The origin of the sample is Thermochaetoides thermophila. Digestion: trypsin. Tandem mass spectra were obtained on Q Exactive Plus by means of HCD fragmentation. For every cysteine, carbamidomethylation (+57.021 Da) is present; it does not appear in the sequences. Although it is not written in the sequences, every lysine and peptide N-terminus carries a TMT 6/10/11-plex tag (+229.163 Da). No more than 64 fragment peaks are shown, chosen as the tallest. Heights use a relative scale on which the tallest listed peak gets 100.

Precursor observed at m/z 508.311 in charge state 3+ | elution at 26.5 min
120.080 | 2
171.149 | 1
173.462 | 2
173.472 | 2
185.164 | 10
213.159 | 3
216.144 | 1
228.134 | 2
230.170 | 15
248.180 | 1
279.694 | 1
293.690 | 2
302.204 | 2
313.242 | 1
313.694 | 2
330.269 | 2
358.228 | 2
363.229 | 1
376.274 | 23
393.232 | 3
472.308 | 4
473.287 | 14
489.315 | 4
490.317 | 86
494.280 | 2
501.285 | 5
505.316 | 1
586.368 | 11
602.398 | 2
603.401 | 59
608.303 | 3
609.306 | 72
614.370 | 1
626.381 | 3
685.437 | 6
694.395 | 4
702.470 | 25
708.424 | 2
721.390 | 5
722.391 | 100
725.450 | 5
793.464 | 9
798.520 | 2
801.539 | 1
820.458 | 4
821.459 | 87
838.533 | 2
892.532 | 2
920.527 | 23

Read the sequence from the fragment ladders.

The precursor m/z of 508.311 at charge 3+ translates to a neutral mass of 1521.911 Da.

The y ions, taken from the C-terminus, build up from water plus a proton (19.018):
y1 376.274: +357.256 = K(+229.16)
y2 490.317: +114.043 = N
y3 603.401: +113.084 = L/I
y4 702.470: +99.069 = V
y5 801.539: +99.069 = V
From the end of the y ladder to the whole peptide (MH+): 721.38 = a stretch that the mass alone does not identify

Series: b; read from: N-terminus; start: a proton (1.007):
b1 393.232: +392.225 = Y with the terminal +229.16
b2 494.280: +101.048 = T
b3 609.306: +115.026 = D
b4 722.391: +113.085 = L/I
b5 821.459: +99.068 = V
b6 920.527: +99.068 = V
Last b ion to whole peptide (MH+, less water): 584.38 = a stretch that the mass alone does not identify

The sequence assigned to this spectrum is YTDLVVLNK, and its computed mass is 1521.917 Da. Telling L from I takes more than these masses.

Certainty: 99%
Fragment annotation: 185.164 (internal LV-CO), 213.159 (internal LV), 228.134 (internal LN), 230.170 (tag ion), 293.690 (y3-NH3 2+), 302.204 (y3 2+), 376.274 (y1), 393.232 (b1), 472.308 (y2-H2O), 473.287 (y2-NH3), 490.317 (y2), 494.280 (b2), 603.401 (y3), 609.306 (b3), 685.437 (y4-NH3), 694.395 (a4), 702.470 (y4), 722.391 (b4), 793.464 (a5), 801.539 (y5), 821.459 (b5), 892.532 (a6), 920.527 (b6)